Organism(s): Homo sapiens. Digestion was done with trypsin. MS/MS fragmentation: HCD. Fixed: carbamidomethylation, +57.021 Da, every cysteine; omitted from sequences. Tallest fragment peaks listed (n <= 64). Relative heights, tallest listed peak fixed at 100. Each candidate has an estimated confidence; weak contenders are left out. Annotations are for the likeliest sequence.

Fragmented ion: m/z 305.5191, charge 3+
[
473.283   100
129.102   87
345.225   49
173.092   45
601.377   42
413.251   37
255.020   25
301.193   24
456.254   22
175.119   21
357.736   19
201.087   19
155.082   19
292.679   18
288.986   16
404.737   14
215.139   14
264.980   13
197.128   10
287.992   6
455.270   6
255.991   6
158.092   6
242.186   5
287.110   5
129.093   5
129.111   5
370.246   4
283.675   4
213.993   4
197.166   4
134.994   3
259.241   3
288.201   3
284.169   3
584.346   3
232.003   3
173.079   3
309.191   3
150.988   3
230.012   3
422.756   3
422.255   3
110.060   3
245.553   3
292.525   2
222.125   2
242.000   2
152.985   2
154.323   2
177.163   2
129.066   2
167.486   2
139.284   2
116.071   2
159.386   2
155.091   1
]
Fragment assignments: y(1) at 175.119 | y(2) at 288.201 | y(3) at 345.225 | y(4) at 473.283 | y(5) at 601.377 | y(5)²⁺ at 301.193 | y(6)²⁺ at 357.736 | y(7)²⁺ at 422.255 | b(2) at 201.087 | y(1)-NH3 at 158.092 | y(4)-H2O at 455.270 | y(4)-NH3 at 456.254 | y(5)-NH3 at 584.346 | y(5)-NH3²⁺ at 292.679 | y(7)-H2O²⁺ at 413.251 | a(2) at 173.092 | int IK at 242.186 | int IKQ at 370.246 | y(7)²⁺ isotope at 422.756
Best match: AEIKQGIR
P(correct): 0.99
Elemental formula: C39H71N13O12
Explained intensity: 60%
Bond coverage: 7 of 7
Species: Homo sapiens
Measured neutral mass: 913.535 Da
Residues whose order the peaks leave open: none